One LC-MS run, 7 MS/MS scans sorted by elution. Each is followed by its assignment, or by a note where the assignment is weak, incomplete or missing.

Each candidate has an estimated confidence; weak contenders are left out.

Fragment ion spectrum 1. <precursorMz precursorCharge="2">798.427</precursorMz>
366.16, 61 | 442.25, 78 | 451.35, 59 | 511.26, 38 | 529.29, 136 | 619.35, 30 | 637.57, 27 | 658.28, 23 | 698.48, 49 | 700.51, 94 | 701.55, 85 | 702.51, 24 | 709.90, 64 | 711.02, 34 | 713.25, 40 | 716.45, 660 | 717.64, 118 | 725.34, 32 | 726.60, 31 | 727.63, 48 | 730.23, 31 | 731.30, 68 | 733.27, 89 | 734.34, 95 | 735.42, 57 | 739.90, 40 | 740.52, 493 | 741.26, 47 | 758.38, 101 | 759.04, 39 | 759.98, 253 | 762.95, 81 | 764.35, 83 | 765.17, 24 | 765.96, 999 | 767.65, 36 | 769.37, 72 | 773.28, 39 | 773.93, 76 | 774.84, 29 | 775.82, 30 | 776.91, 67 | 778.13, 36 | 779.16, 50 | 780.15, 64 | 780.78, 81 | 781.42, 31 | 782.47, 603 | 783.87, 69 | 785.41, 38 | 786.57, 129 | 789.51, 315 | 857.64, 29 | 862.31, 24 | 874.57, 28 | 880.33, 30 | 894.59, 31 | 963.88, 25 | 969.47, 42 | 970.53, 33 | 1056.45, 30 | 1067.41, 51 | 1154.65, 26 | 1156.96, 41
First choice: [+304.2071]-HSPSS[+79.9663]PPAK[+304.2071]
Certainty: 98%
Modifications: a TMTpro tag on the N-terminus, phosphorylation on S5 and a TMTpro tag on K9
Species: Mus musculus
Fragment matches: 451.35 = y1 | 619.35 = y3 | 716.45 = y4 | 1067.41 = y7 | 1154.65 = y8 | 529.29 = b2 | 713.25 = b4 | 880.33 = b5 | 785.41 = y5-H3PO4 | 969.47 = y7-H3PO4 | 511.26 = b2-H2O | 782.47 = b5-H3PO4 | 862.31 = b5-H2O | 789.51 = prec-H2O^2 | 717.64 = y4 iso1

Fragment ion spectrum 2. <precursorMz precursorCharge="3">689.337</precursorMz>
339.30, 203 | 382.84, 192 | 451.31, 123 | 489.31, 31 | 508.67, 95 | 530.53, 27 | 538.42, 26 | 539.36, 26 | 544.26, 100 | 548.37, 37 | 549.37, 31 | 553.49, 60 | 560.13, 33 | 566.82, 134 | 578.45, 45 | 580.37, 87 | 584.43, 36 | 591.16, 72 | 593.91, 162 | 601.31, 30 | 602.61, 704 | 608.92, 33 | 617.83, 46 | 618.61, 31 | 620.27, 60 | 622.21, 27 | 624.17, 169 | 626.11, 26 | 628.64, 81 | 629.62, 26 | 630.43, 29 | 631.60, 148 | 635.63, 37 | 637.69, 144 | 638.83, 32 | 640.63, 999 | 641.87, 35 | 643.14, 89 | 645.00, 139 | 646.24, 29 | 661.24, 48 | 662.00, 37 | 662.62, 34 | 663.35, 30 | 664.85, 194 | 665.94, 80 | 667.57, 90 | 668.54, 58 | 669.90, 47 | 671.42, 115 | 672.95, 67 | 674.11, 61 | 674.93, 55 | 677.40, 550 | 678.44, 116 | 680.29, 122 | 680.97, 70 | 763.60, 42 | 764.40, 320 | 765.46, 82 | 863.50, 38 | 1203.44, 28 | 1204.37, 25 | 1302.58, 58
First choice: [+304.2071]-SDASS[+79.9663]DQGAVSPEK[+304.2071]
Certainty: 45%
Runners-up: [+304.2071]-SDAS[+79.9663]SDQGAVSPEK[+304.2071] (45%); [+304.2071]-S[+79.9663]DASSDQGAVSPEK[+304.2071] (5%)
Too few site-determining ions to place the modification firmly.
Species: Mus musculus
Fragment matches for the leading candidate: 451.31 = y1 | 580.37 = y2 | 677.40 = y3 | 339.30 = y3^2 | 764.40 = y4 | 382.84 = y4^2 | 863.50 = y5 | 617.83 = y9^2 | 566.82 = b8^2 | 1203.44 = b9 | 1302.58 = b10 | 602.61 = b9^2 or b10-H3PO4^2 | 678.44 = y3 iso1 | 765.46 = y4 iso1 | 1204.37 = b9 iso1

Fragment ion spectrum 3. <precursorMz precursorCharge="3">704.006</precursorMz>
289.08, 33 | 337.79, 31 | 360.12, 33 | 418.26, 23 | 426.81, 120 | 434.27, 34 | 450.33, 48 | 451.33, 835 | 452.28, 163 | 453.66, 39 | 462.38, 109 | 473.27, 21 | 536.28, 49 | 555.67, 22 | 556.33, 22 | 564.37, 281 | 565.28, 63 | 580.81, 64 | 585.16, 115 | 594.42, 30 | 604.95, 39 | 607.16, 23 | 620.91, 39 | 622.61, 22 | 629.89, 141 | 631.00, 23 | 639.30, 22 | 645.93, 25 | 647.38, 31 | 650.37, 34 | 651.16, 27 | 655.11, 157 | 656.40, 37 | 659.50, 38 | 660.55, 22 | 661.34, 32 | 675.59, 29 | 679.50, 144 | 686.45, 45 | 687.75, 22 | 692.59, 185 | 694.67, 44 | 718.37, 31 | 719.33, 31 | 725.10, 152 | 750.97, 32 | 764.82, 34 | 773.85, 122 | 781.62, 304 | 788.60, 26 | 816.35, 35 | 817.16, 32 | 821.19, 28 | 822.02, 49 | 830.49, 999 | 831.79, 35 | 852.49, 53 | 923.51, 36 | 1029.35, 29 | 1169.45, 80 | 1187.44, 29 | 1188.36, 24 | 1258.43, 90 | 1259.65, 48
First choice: [+304.2071]-ESES[+79.9663]PDSAAC[+57.0215]QIK[+304.2071]
Certainty: 90%
Runners-up: [+304.2071]-ES[+79.9663]ESPDSAAC[+57.0215]QIK[+304.2071] (10%)
Too few site-determining ions to place the modification firmly.
Modifications: a TMTpro tag on the N-terminus, phosphorylation on S4, carbamidomethylation on C10 and a TMTpro tag on K13
Species: Mus musculus
Fragment matches for the leading candidate: 451.33 = y1 | 564.37 = y2 | 692.59 = y3 | 852.49 = y4 | 426.81 = y4^2 | 923.51 = y5 | 462.38 = y5^2 | 647.38 = y9^2 | 650.37 = b3 | 1029.35 = b6 | 1187.44 = b8 | 594.42 = b8^2 | 1258.43 = b9 | 629.89 = b9^2 | 773.85 = b11^2 | 830.49 = b12^2 | 719.33 = b4-H3PO4 | 816.35 = b5-H3PO4 | 1169.45 = b8-H2O | 585.16 = b8-H2O^2 | 580.81 = b9-H3PO4^2 | 725.10 = b11-H3PO4^2 | 764.82 = b11-H2O^2 | 781.62 = b12-H3PO4^2 | 452.28 = y1 iso1 | 565.28 = y2 iso1 | 1188.36 = b8 iso1

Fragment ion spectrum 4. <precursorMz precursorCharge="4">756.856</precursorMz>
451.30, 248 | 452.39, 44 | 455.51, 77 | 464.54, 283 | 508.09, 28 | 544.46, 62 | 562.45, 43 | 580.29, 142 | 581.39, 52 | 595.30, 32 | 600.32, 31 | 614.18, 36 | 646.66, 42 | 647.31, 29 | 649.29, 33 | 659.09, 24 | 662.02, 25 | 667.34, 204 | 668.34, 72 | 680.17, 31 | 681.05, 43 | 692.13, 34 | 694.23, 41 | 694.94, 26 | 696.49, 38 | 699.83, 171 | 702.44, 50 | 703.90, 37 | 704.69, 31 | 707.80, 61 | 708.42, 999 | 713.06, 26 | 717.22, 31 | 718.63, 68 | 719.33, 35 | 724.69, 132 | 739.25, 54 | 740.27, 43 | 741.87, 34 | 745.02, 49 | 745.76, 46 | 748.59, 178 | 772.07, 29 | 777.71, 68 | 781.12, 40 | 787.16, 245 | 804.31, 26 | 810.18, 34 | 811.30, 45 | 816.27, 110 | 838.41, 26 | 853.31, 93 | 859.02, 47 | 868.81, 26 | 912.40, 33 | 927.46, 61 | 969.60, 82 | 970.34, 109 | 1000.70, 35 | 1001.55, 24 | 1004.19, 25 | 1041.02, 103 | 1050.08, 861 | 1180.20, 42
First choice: [+304.2071]-K[+304.2071]GS[+79.9663]LDSDNDDSDC[+57.0215]PYSEK[+304.2071]
Certainty: 55%
Runners-up: [+304.2071]-K[+304.2071]GSLDS[+79.9663]DNDDSDC[+57.0215]PYSEK[+304.2071] (35%); [+304.2071]-K[+304.2071]GSLDSDNDDS[+79.9663]DC[+57.0215]PYSEK[+304.2071] (5%)
Too few site-determining ions to place the modification firmly.
Species: Mus musculus
Fragment matches for the leading candidate: 451.30 = y1 | 580.29 = y2 | 667.34 = y3 | 927.46 = y5 | 464.54 = y5^2 | 969.60 = b12^2 | 647.31 = b7-H3PO4^2 | 1000.70 = b13-H3PO4^2 | 452.39 = y1 iso1 | 581.39 = y2 iso1 | 668.34 = y3 iso1

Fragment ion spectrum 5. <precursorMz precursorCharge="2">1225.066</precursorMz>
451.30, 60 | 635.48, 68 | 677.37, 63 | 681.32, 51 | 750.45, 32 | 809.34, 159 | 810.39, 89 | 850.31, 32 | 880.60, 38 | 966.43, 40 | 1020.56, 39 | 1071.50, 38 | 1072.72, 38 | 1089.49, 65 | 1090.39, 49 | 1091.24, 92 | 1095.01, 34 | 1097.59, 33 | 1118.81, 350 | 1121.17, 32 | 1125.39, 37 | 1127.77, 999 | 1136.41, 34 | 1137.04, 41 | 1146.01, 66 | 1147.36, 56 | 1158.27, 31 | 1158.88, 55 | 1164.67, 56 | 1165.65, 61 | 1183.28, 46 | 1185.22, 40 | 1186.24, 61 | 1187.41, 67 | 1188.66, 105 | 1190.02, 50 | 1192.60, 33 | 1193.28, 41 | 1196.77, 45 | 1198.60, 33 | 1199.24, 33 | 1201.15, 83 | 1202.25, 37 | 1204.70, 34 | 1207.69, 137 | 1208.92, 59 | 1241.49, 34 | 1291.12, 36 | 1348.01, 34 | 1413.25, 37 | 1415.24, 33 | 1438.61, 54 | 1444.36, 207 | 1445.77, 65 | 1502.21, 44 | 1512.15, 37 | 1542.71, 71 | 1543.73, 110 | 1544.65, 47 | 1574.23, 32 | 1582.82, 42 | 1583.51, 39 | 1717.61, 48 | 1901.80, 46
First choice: [+304.2071]-SYGS[+79.9663]QPNS[+79.9663]PTSEDLAK[+304.2071]
Certainty: 55%
Runners-up: [+304.2071]-S[+79.9663]YGSQPNS[+79.9663]PTSEDLAK[+304.2071] (40%)
Too few site-determining ions to place the modification firmly.
Species: Mus musculus
Fragment matches for the leading candidate: 451.30 = y1 | 635.48 = y3 | 750.45 = y4 | 966.43 = y6 | 1164.67 = y8 | 1445.77 = y10 | 1118.81 = b7 | 681.32 = b4-H3PO4 | 809.34 = b5-H3PO4 | 1020.56 = b7-H3PO4 | 1187.41 = b8-H3PO4 | 810.39 = b5-H3PO4 iso1

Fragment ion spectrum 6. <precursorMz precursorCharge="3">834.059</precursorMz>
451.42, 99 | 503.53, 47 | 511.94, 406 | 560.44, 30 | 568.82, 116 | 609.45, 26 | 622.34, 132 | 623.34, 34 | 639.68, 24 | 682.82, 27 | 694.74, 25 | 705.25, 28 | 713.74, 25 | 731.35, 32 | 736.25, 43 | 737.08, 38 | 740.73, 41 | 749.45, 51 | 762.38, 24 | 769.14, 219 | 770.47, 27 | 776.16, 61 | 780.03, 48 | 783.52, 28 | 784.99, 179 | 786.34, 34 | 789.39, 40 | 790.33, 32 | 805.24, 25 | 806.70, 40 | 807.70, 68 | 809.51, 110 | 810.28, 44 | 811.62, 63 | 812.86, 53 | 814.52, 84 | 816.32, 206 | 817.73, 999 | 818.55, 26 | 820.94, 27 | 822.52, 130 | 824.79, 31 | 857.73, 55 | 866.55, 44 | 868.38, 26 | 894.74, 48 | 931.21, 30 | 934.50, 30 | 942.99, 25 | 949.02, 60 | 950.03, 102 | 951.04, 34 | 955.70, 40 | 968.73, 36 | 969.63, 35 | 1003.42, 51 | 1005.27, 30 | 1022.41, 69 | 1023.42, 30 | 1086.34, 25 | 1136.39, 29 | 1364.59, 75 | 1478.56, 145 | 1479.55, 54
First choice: [+304.2071]-SDSS[+79.9663]LETMENPGVM[+15.9949]GNK[+304.2071]
Certainty: 45%
Runners-up: [+304.2071]-SDS[+79.9663]SLETMENPGVM[+15.9949]GNK[+304.2071] (35%); [+304.2071]-S[+79.9663]DSSLETMENPGVM[+15.9949]GNK[+304.2071] (15%)
Too few site-determining ions to place the modification firmly.
Species: Mus musculus
Fragment matches for the leading candidate: 451.42 = y1 | 622.34 = y3 | 769.14 = y4 | 868.38 = y5 | 1022.41 = y7 | 511.94 = y7^2 | 568.82 = y8^2 | 749.45 = y11^2 | 1003.42 = b6 | 1364.59 = b9 | 682.82 = b9^2 | 1478.56 = b10 | 817.73 = b13-H3PO4^2 | 623.34 = y3 iso1 | 1023.42 = y7 iso1 | 1479.55 = b10 iso1

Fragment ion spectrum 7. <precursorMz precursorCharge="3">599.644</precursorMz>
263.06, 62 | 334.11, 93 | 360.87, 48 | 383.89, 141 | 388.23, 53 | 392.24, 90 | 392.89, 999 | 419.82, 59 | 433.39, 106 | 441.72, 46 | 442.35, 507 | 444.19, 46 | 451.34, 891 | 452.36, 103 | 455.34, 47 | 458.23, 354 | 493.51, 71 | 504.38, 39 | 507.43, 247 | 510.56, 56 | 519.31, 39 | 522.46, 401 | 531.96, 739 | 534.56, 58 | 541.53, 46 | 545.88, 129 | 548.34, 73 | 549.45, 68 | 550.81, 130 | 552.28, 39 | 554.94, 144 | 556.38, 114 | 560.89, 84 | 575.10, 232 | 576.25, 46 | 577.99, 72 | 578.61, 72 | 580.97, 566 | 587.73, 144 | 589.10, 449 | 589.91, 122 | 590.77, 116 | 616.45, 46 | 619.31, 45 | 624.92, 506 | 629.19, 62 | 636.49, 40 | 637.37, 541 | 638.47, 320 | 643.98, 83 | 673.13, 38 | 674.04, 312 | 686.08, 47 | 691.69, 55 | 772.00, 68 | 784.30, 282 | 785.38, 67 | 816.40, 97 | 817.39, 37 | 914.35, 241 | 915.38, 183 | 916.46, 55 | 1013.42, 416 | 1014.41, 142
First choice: [+304.2071]-TIS[+79.9663]PMVM[+15.9949]DAK[+304.2071]
Certainty: 95%
Modifications: a TMTpro tag on the N-terminus, phosphorylation on S3, oxidation on M7 and a TMTpro tag on K10
Species: Mus musculus
Fragment matches: 451.34 = y1 | 522.46 = y2 | 637.37 = y3 | 784.30 = y4 | 392.89 = y4^2 | 442.35 = y5^2 | 556.38 = y7^2 | 519.31 = b2 | 392.24 = b4^2 | 914.35 = b5 | 1013.42 = b6 | 507.43 = b6^2 | 580.97 = b7^2 | 674.04 = b9^2 | 619.31 = y3-H2O | 816.40 = b5-H3PO4 | 531.96 = b7-H3PO4^2 | 589.10 = b8-H3PO4^2 | 629.19 = b8-H2O^2 | 624.92 = b9-H3PO4^2 | 452.36 = y1 iso1 | 785.38 = y4 iso1 | 817.39 = b5-H3PO4 iso1

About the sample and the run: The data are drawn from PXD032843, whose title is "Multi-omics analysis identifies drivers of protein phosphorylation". Organism: Mus musculus. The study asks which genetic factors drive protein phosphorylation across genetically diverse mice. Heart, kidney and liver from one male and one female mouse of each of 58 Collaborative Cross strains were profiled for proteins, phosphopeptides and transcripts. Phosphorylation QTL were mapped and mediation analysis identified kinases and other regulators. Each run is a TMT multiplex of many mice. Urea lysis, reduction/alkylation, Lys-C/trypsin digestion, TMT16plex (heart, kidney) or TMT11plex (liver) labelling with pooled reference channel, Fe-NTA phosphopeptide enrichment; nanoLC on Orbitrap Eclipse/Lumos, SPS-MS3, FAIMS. Proteolysis: Lys-C. Ions fragmented via CID. Fragment m/z values are accurate only to about 0.5.